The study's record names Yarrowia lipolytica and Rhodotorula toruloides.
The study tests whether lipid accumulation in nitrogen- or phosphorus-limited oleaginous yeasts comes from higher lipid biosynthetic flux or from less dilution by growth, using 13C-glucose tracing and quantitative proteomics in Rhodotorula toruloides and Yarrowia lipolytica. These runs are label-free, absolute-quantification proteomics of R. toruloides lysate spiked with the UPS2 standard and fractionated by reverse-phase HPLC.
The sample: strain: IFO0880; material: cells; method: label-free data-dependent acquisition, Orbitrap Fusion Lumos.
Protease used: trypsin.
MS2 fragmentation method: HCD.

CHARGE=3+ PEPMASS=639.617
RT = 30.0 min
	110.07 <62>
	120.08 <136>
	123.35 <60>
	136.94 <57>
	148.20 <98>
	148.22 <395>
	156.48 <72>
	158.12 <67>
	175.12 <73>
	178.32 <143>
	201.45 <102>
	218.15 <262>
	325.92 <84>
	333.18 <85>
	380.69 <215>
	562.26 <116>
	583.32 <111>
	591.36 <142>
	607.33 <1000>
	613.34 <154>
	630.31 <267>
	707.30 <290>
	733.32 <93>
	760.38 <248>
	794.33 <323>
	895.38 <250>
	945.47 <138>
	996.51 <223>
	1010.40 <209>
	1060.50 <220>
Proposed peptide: RLAGTNM(ox)FDTSGDTSDGR - 90%
Modifications: oxidation on M7; Elemental formula: C75H121N25O32S; Bond coverage: 7 of 17; Residues the ladder does not order: R1-N6, G12-G17
Explained peaks: 794.33 -> y8, 707.30 -> y7, 895.38 -> y9, 760.38 -> b7, 380.69 -> b7++, 1010.40 -> y10, 613.34 -> b6, 120.08 -> immonium F, 562.26 -> b10++, 733.32 -> b14-H2O++, 175.12 -> y1